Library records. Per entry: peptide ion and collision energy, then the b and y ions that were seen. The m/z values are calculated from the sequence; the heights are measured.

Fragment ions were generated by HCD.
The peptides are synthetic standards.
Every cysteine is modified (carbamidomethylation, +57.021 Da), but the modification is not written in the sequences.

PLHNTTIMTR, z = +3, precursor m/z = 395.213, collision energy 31
175.119 = 30 = y1
211.144 = 2 = b2
231.627 = 14 = b4++
260.649 = 1 = y4++
276.167 = 24 = y2
282.150 = 13 = b5++
332.674 = 2 = b6++
348.203 = 18 = b3
407.207 = 100 = y3
462.246 = 9 = b4
487.248 = 4 = y8++
520.291 = 68 = y4
563.294 = 5 = b5
621.339 = 25 = y5
664.341 = 8 = b6
722.387 = 5 = y6
836.429 = 7 = y7

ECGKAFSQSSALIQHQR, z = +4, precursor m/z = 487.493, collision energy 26
175.119 = 11 = y1
284.651 = 2 = y4++
290.081 = 3 = b2
303.178 = 11 = y2
318.182 = 2 = y8+++
341.193 = 12 = y5++
347.193 = 3 = y9+++
389.879 = 2 = y10+++
397.735 = 13 = y6++
418.890 = 3 = y11+++
433.254 = 24 = y7++
440.236 = 19 = y3
476.770 = 35 = y8++
498.216 = 2 = b9++
520.286 = 100 = y9++
534.290 = 5 = y14+++
546.234 = 3 = b5
553.297 = 31 = y15+++
568.295 = 36 = y4
577.251 = 3 = b11++
584.315 = 12 = y10++
606.641 = 9 = y16+++
627.831 = 19 = y11++
681.379 = 23 = y5
701.365 = 5 = y12++
736.884 = 14 = y13++
780.334 = 3 = b7
794.463 = 6 = y6
1039.564 = 2 = y9

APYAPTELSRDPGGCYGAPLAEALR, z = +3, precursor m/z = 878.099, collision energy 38
169.097 = 91 = b2
175.119 = 74 = y1
288.203 = 9 = y2
332.160 = 95 = b3
359.240 = 36 = y3
403.198 = 39 = b4
488.283 = 10 = y4
559.320 = 22 = y5
601.298 = 4 = b6
672.404 = 8 = y6
769.457 = 69 = y7
840.494 = 11 = y8
895.436 = 8 = y17++
897.515 = 43 = y9
951.978 = 16 = y18++
1016.499 = 6 = y19++
1060.579 = 16 = y10
1067.023 = 10 = y20++
1115.550 = 74 = y21++
1151.068 = 23 = y22++
1220.609 = 6 = y11
1232.600 = 14 = y23++
1277.631 = 5 = y12
1281.126 = 4 = y24++
1334.652 = 5 = y13
1431.705 = 100 = y14
1546.732 = 4 = y15

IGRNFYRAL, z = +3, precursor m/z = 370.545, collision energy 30
132.102 = 2 = y1
203.139 = 2 = y2
359.240 = 4 = y3
441.257 = 1 = b4
470.262 = 2 = y7++
498.772 = 100 = y8++
522.303 = 7 = y4
669.372 = 2 = y5
783.415 = 4 = y6

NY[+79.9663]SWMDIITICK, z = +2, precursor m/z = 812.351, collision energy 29
147.113 = 7 = y1
307.143 = 52 = y2
358.080 = 100 = b2
420.228 = 22 = y3
445.112 = 31 = b3
521.275 = 64 = y4
631.191 = 7 = b4
634.359 = 36 = y5
747.443 = 21 = y6
862.470 = 46 = y7
877.259 = 7 = b6
990.343 = 5 = b7
993.511 = 55 = y8
1179.590 = 40 = y9
1266.622 = 65 = y10

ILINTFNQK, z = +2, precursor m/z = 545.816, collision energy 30
147.113 = 2 = y1
227.175 = 60 = b2
275.171 = 3 = y2
340.259 = 3 = b3
389.214 = 13 = y3
432.732 = 5 = y7++
489.274 = 2 = y8++
536.283 = 11 = y4
637.330 = 22 = y5
751.373 = 59 = y6
864.457 = 100 = y7
977.541 = 21 = y8

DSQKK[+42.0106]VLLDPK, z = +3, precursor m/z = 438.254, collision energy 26
147.113 = 8 = y1
203.066 = 5 = b2
244.166 = 100 = y2
293.184 = 2 = y5++
315.166 = 6 = b5++
359.193 = 5 = y3
364.701 = 8 = b6++
459.220 = 4 = b4
472.277 = 14 = y4
491.818 = 1 = y8++
555.848 = 3 = y9++
585.361 = 23 = y5
599.364 = 1 = y10++
629.325 = 17 = b5
684.429 = 5 = y6
728.394 = 23 = b6
841.478 = 7 = b7

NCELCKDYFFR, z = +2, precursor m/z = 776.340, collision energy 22
175.119 = 25 = y1
275.081 = 64 = b2
322.187 = 15 = y2
404.123 = 58 = b3
469.256 = 19 = y3
517.208 = 31 = b4
574.781 = 7 = y8++
615.750 = 4 = b9++
632.319 = 100 = y4
639.303 = 34 = y9++
677.238 = 16 = b5
719.318 = 71 = y10++
747.346 = 51 = y5
805.333 = 10 = b6
875.441 = 31 = y6
920.360 = 69 = b7
1035.472 = 58 = y7
1083.423 = 7 = b8
1148.556 = 37 = y8
1230.492 = 6 = b9
1277.598 = 32 = y9
1377.560 = 6 = b10

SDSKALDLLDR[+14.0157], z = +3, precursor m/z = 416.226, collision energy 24
189.135 = 18 = y1
203.066 = 23 = b2
209.126 = 9 = y3++
265.668 = 6 = y4++
304.162 = 62 = y2
359.174 = 9 = b7++
417.246 = 100 = y3
418.193 = 2 = b4
479.290 = 7 = y8++
489.230 = 8 = b5
522.806 = 58 = y9++
530.330 = 29 = y4
580.320 = 31 = y10++
602.314 = 9 = b6
645.357 = 25 = y5
717.341 = 61 = b7
758.441 = 10 = y6
829.478 = 24 = y7
830.425 = 16 = b8

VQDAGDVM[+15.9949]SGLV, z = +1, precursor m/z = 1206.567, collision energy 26
522.259 = 26 = y5
586.247 = 26 = b6
621.328 = 21 = y6
685.315 = 48 = b7
832.351 = 51 = b8
864.413 = 18 = y9
919.383 = 27 = b9
976.404 = 50 = b10
979.440 = 28 = y10
1089.488 = 100 = b11

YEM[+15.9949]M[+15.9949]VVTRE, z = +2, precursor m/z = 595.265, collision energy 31
148.060 = 5 = y1
293.113 = 54 = b2
304.162 = 24 = y2
375.694 = 10 = y6++
405.209 = 72 = y3
440.149 = 32 = b3
449.212 = 90 = y7++
504.278 = 100 = y4
513.733 = 14 = y8++
521.738 = 12 = b8++
587.184 = 12 = b4
603.346 = 50 = y5
686.252 = 8 = b5
750.381 = 35 = y6
785.321 = 2 = b6
897.417 = 32 = y7
1026.459 = 8 = y8

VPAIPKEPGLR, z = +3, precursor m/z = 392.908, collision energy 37
175.119 = 16 = y1
197.128 = 4 = b2
221.642 = 18 = y4++
268.166 = 7 = b3
288.203 = 3 = y2
345.224 = 20 = y3
350.211 = 3 = y6++
398.737 = 16 = y7++
442.277 = 100 = y4
455.279 = 1 = y8++
539.324 = 8 = y10++
571.320 = 20 = y5
699.415 = 13 = y6
796.468 = 57 = y7
909.552 = 2 = y8
980.589 = 2 = y9

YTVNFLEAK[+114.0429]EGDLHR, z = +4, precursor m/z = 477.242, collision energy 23
175.119 = 4 = y1
213.135 = 11 = y3++
265.118 = 17 = b2
299.159 = 3 = y5++
312.178 = 5 = y2
347.181 = 7 = y8+++
363.680 = 3 = y6++
390.195 = 5 = y9+++
425.262 = 2 = y3
427.890 = 6 = y10+++
478.230 = 10 = b4
484.749 = 15 = y7++
514.927 = 5 = y12+++
520.268 = 42 = y8++
547.950 = 25 = y13+++
581.632 = 14 = y14+++
584.789 = 100 = y9++
597.310 = 12 = y5
625.298 = 29 = b5
641.331 = 26 = y10++
714.865 = 20 = y11++
726.353 = 6 = y6
738.382 = 3 = b6
741.349 = 3 = b12++
771.887 = 33 = y12++